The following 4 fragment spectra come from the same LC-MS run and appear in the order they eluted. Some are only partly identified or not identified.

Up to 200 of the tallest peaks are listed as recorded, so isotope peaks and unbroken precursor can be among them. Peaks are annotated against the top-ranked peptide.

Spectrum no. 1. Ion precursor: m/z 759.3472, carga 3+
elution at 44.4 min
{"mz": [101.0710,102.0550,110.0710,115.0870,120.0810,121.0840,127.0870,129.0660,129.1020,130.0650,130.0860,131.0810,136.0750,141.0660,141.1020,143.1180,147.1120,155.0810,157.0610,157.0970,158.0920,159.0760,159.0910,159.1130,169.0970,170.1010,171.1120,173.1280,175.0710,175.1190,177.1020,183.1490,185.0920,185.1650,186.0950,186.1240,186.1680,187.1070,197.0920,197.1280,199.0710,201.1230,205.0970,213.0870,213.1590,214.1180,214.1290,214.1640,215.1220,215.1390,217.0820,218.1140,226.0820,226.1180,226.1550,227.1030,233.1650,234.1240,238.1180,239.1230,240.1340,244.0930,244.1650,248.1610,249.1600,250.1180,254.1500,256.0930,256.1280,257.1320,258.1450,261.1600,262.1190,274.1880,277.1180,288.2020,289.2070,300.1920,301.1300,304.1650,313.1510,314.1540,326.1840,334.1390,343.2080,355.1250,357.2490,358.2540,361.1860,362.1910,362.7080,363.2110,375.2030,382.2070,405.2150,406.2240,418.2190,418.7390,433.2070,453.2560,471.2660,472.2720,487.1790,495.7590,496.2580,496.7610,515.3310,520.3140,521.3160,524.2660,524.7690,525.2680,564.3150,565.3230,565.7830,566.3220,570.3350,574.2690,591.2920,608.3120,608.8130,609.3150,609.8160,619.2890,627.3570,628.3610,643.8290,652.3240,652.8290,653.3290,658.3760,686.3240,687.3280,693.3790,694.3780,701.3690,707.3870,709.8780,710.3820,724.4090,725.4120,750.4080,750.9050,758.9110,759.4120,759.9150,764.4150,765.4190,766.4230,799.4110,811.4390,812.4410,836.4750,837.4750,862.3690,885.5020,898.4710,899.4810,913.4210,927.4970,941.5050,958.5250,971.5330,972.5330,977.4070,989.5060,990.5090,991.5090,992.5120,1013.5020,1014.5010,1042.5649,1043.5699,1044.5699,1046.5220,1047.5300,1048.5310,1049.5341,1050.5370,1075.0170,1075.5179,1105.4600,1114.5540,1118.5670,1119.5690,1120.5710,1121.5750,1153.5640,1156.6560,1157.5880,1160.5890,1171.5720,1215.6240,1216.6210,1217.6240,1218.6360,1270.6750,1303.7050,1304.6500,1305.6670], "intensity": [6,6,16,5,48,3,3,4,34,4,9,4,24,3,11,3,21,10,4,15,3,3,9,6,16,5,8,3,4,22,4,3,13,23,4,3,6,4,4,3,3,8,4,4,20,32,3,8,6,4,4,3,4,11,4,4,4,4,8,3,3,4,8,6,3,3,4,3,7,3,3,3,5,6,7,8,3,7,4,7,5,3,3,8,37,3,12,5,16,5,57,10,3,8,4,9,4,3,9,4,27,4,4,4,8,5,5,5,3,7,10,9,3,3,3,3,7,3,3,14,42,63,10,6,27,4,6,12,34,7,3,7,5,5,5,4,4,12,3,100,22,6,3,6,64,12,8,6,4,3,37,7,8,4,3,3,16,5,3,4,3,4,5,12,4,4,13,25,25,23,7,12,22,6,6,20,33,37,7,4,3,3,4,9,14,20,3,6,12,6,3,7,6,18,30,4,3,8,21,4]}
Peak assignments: 175.1190 y1; 343.2080 y3; 471.2660 y4; 570.3350 y5; 627.3570 y6; 724.4090 y7; 362.7080 y7++; 811.4390 y8; 406.2240 y8++; 898.4710 y9; 1013.5020 y10; 1114.5540 y11; 1171.5720 y12; 157.0970 b2; 304.1650 b3; 433.2070 b4; 619.2890 b5; 862.3690 b7; 977.4070 b8; 1105.4600 b10; 158.0920 y1-NH3; 326.1840 y3-NH3; 453.2560 y4-H2O; 707.3870 y7-NH3; 1153.5640 y12-H2O; 129.1020 a2; 405.2150 a4; 591.2920 a5; 244.0930 DGA internal; 254.1500 PGV internal; 334.1390 GFE internal; 382.2070 PGVQ internal; 101.0710 immonium Q; 102.0550 immonium E; 120.0810 immonium F; 159.0910 immonium W; 121.0840 immonium F 13C; 363.2110 y7++ 13C; 472.2720 y4 13C; 628.3610 y6 13C; 725.4120 y7 13C; 812.4410 y8 13C; 899.4810 y9 13C; 1014.5010 y10 13C
Peptide: VGFEWNEDGAGTN(+0.98)SSPGVQPAR
Confidence in the match: firm, 98%
Formula: C97H142N28O36
Calculated monoisotopic mass: 2275.0142 Da
Precursor mass error: +2.5 ppm
Share of listed intensity explained: 32%
Protein match: Pigment epithelium-derived factor (SERPINF1, Q95121)
Order not shown by the fragments: V1-G2, N6-E7, G9-A10, P20-A21

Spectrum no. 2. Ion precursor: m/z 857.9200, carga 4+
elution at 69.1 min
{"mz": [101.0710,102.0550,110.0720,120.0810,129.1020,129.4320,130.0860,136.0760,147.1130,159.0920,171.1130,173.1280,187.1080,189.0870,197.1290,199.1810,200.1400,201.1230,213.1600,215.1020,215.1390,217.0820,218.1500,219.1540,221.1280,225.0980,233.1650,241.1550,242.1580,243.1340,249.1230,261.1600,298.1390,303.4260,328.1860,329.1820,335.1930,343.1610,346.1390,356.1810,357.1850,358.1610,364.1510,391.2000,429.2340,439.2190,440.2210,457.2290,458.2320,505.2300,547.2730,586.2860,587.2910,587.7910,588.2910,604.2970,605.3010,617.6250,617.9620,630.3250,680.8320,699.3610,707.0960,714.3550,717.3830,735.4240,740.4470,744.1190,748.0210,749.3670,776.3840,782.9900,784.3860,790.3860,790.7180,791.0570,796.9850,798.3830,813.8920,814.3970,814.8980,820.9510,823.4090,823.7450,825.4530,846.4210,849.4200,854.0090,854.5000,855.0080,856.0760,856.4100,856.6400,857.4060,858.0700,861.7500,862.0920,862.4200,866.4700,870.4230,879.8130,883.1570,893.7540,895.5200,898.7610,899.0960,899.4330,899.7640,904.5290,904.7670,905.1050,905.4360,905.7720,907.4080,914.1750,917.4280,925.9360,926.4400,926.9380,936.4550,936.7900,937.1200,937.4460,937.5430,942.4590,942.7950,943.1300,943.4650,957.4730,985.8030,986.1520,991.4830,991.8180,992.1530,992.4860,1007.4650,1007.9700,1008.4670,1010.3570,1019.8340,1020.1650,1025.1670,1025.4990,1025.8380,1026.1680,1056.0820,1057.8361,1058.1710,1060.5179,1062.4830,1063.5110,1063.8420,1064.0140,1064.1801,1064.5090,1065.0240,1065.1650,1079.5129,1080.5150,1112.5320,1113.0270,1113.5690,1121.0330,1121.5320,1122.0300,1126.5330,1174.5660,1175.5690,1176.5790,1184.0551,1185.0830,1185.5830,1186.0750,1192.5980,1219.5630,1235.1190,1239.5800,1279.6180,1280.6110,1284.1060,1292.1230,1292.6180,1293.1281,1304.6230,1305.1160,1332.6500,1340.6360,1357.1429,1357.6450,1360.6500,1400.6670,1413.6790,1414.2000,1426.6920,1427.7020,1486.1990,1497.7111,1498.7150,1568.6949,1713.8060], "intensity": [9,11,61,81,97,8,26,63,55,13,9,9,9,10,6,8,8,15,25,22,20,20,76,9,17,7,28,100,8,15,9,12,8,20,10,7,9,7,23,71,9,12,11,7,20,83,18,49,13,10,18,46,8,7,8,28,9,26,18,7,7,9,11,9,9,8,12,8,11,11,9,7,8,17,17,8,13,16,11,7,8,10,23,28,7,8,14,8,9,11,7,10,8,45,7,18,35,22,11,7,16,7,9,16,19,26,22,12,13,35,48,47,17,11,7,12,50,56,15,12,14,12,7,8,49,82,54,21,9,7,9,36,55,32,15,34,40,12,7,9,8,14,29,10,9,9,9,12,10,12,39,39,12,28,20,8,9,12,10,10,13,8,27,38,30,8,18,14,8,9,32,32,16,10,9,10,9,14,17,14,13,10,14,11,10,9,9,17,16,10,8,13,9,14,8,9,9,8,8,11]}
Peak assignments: 147.1130 y1; 218.1500 y2; 547.2730 y5; 1079.5129 y9; 1192.5980 y10; 1279.6180 y11; 1426.6920 y12; 1497.7111 y13; 749.3670 y13++; 813.8920 y14++; 1713.8060 y15; 925.9360 y16++; 617.6250 y16+++; 1007.4650 y17++; 1121.0330 y19++; 1185.0830 y20++; 790.3860 y20+++; 823.4090 y21+++; 1292.1230 y22++; 861.7500 y22+++; 904.7670 y23+++; 942.4590 y24+++; 991.4830 y25+++; 1025.1670 y26+++; 1063.5110 y27+++; 241.1550 b2; 356.1810 b3; 457.2290 b4; 604.2970 b5; 717.3830 b6; 846.4210 b7; 1060.5179 b9; 129.1020 y1-H2O; 130.0860 y1-NH3; 200.1400 y2-H2O; 201.1230 y2-NH3; 329.1820 y3-H2O; 1062.4830 y9-NH3; 588.2910 y10-NH3++; 917.4280 y16-NH3++; 1112.5320 y19-NH3++; 439.2190 b4-H2O; 586.2860 b5-H2O; 699.3610 b6-H2O; 849.4200 b14-H2O++; 957.4730 b16-H2O++; 213.1600 a2; 328.1860 a3; 429.2340 a4; 187.1080 VD-CO internal; 189.0870 DT-CO internal; 215.1020 VD internal; 215.1390 LE-CO internal; 217.0820 DT internal; 221.1280 TF-CO internal; 225.0980 HS internal; 233.1650 FL-CO internal; 243.1340 LE internal; 249.1230 TF internal; 261.1600 FL internal; 346.1390 DTF-H2O internal; 358.1610 LED internal; 364.1510 DTF internal; 391.2000 NLY internal; 505.2300 FLED internal; 102.0550 immonium E; 110.0720 immonium H; 120.0810 immonium F; 136.0760 immonium Y; 219.1540 y2 13C; 242.1580 b2 13C; 357.1850 b3 13C; 440.2210 b4-H2O 13C; 458.2320 b4 13C; 587.2910 b5-H2O 13C; 605.3010 b5 13C; 617.9620 y16+++ 13C; 790.7180 y20+++ 13C; 791.0570 y20+++ 13C2; 814.3970 y14++ 13C; 814.8980 y14++ 13C2; 823.7450 y21+++ 13C; 862.0920 y22+++ 13C; 862.4200 y22+++ 13C2; 905.1050 y23+++ 13C; 905.4360 y23+++ 13C2; 905.7720 y23+++ 13C3; 926.4400 y16++ 13C; 926.9380 y16++ 13C2; 942.7950 y24+++ 13C; 943.1300 y24+++ 13C2; 943.4650 y24+++ 13C3; 991.8180 y25+++ 13C; 992.1530 y25+++ 13C2; 992.4860 y25+++ 13C3; 1007.9700 y17++ 13C; 1008.4670 y17++ 13C2; 1025.4990 y26+++ 13C; 1025.8380 y26+++ 13C2; 1026.1680 y26+++ 13C3; 1063.8420 y27+++ 13C; 1064.1801 y27+++ 13C2; 1064.5090 y27+++ 13C3; 1080.5150 y9 13C; 1113.0270 y19-NH3++ 13C; 1121.5320 y19++ 13C; 1122.0300 y19++ 13C2; 1185.5830 y20++ 13C; 1186.0750 y20++ 13C2; 1280.6110 y11 13C; 1292.6180 y22++ 13C; 1293.1281 y22++ 13C2; 1427.7020 y12 13C; 1498.7150 y13 13C
Peptide: (+27.99)-LVDTFLEDVKNLYHSEAFSINFRDAEEAK
Confidence in the match: good, 90%
Formula: C154H230N38O51
Calculated monoisotopic mass: 3427.6572 Da
Precursor mass error: -1.8 ppm
Share of listed intensity explained: 75%
Protein match: Alpha-1-antiproteinase (SERPINA1, P34955)
Order not shown by the fragments: L1-V2, N11-L12, N21-D24, A25-E27

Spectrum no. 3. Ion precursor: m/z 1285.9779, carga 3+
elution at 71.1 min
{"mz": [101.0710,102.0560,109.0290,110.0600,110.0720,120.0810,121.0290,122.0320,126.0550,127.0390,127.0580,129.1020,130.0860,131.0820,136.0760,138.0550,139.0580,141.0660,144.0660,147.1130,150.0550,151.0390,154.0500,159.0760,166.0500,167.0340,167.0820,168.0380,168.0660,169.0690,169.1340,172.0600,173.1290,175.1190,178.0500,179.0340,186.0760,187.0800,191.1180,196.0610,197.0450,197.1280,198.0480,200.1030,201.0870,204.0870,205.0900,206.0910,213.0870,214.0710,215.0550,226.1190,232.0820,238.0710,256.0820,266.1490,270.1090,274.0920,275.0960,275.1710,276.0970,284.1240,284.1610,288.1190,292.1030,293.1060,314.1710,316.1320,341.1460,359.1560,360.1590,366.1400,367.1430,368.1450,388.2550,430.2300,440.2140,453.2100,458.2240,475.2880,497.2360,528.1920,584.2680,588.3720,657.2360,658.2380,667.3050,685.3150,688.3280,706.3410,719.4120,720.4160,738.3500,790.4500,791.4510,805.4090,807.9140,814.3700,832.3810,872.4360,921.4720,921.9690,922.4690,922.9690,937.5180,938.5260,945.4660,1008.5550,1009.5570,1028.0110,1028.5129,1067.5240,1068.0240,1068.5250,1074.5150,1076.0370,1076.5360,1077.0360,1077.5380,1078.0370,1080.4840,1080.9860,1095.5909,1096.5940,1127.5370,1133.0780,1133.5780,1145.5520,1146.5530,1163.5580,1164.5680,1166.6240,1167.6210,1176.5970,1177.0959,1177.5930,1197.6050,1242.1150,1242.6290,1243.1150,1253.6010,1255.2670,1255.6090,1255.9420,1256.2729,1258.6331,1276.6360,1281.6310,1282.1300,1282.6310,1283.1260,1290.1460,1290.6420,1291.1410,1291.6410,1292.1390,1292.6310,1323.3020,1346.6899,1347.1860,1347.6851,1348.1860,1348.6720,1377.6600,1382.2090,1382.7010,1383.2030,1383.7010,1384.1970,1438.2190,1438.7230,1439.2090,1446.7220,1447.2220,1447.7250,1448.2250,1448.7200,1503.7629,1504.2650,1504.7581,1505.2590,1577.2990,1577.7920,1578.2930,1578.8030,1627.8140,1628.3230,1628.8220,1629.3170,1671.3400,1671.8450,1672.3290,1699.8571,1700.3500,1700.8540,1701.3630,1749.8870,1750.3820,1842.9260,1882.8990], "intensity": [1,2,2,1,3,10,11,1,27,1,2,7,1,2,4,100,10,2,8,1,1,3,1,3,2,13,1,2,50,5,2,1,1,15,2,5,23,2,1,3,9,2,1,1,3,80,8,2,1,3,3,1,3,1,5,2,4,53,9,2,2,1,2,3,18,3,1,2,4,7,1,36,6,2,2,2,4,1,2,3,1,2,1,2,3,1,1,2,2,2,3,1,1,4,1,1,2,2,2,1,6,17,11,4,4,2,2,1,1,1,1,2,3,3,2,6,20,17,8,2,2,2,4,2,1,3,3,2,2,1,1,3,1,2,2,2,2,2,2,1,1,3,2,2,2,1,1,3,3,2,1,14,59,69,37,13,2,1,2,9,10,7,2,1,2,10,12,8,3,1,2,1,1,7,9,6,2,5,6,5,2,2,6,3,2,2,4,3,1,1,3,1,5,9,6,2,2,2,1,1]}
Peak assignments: nothing assigned
Peptide: not identified

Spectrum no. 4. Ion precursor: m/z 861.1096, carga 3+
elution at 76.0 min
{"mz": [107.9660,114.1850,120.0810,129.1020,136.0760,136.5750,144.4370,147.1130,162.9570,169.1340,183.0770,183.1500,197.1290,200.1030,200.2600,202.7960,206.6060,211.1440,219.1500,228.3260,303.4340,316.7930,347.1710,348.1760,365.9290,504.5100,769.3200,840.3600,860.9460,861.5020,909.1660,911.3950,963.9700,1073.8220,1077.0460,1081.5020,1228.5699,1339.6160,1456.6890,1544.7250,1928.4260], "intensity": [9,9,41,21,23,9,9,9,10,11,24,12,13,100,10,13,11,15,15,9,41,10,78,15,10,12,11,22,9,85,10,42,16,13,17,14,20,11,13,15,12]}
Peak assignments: 147.1130 y1; 769.3200 y6; 840.3600 y7; 911.3950 y8; 1081.5020 y10; 1228.5699 y11; 1456.6890 y13; 200.1030 b2; 347.1710 b3; 129.1020 y1-H2O; 183.0770 b2-NH3; 169.1340 VP-CO internal; 183.1500 PL-CO internal; 197.1290 VP internal; 211.1440 PL internal; 120.0810 immonium F; 348.1760 b3 13C
Peptide: AQFVPLPVSVSVEFAVAATDC(+119.00)IAK
Confidence in the match: speculative, 35%

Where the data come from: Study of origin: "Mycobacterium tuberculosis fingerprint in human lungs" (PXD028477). Species listed for the study: Homo sapiens and Mycobacterium tuberculosis H37Rv. Conditions of this sample: material: exhaled breath condensate; extract: total protein, trypsin digest. Digestion enzyme: trypsin. MS/MS acquired on Q Exactive HF-X.